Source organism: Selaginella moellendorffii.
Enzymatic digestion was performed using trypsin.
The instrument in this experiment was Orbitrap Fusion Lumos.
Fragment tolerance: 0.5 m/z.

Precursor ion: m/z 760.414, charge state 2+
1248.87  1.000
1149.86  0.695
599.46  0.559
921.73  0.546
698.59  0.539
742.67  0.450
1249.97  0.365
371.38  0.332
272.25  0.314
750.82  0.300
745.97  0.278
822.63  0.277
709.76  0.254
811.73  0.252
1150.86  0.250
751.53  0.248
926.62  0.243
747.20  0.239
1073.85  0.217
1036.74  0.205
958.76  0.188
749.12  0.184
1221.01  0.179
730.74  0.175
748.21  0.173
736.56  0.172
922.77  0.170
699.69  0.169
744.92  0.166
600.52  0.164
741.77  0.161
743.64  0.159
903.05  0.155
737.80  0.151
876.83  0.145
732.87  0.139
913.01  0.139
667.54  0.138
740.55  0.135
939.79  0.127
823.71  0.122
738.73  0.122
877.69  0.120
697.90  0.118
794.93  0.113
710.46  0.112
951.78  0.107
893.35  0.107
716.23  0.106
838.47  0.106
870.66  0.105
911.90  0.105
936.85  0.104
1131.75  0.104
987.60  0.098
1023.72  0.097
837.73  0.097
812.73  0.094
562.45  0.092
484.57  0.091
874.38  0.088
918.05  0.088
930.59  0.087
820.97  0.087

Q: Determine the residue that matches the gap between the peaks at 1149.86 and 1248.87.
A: The separation is 99.01, consistent with valine (V) at residue mass 99.07.

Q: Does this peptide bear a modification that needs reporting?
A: No modification to report.

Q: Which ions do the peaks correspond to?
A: y3 +VPR 371.38 | y4 +I 484.57 | y5 +D 599.46 | y6 +V 698.59 | y7 +L 811.73 | y8 +F 958.76 | y9 +D 1073.85 | y10 +F 1221.01 | y11^2 +I 667.54 | b5 562.45 | b7 +FL 822.63 | b8 +V 921.73 | b9 +D 1036.74 | b10 +I 1149.86 | b11 +V 1248.87 | b10-18 1131.75 | y2 or a3 272.25 | precursor-18^2 751.53 | y5+i 600.52 | y6+i 699.69 | y7+i 812.73 | b7+i 823.71 | b8+i 922.77 | b10+i 1150.86 | b11+i 1249.97

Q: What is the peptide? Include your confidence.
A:
1. ADIFDFLVDIVPR - 99%

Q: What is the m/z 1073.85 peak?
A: The ion at m/z 1073.85 is y9, corresponding to the last 9 residues (DFLVDIVPR), charge 1+.